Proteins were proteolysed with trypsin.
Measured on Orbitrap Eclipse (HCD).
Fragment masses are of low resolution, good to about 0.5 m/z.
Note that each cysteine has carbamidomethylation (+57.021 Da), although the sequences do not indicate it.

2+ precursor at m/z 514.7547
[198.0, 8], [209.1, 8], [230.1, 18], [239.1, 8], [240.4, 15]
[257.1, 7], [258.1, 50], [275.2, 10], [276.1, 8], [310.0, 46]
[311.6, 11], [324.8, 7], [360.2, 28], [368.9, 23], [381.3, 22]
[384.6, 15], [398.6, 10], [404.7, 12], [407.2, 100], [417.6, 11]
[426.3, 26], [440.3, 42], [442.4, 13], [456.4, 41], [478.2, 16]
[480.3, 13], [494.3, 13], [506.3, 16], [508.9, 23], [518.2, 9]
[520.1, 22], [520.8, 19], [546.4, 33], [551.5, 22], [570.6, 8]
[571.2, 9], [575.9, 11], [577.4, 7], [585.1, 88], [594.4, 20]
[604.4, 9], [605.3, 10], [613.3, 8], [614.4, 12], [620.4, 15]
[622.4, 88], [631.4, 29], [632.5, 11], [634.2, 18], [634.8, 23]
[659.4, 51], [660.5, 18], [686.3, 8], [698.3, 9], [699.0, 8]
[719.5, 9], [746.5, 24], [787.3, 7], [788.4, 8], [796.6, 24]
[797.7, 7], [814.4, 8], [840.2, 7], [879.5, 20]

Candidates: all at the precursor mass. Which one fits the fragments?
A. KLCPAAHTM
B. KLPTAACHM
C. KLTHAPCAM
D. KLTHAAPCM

D; KLTHAAPCM.

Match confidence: confident
Peak identities: 407.2 = y3; 622.4 = b6; 310.0 = y2; 440.3 = b8++; 551.5 = b5; 879.5 = b8; 478.2 = y4; 480.3 = b4; 604.4 = b6-H2O; 719.5 = b7; 686.3 = y6; 787.3 = y7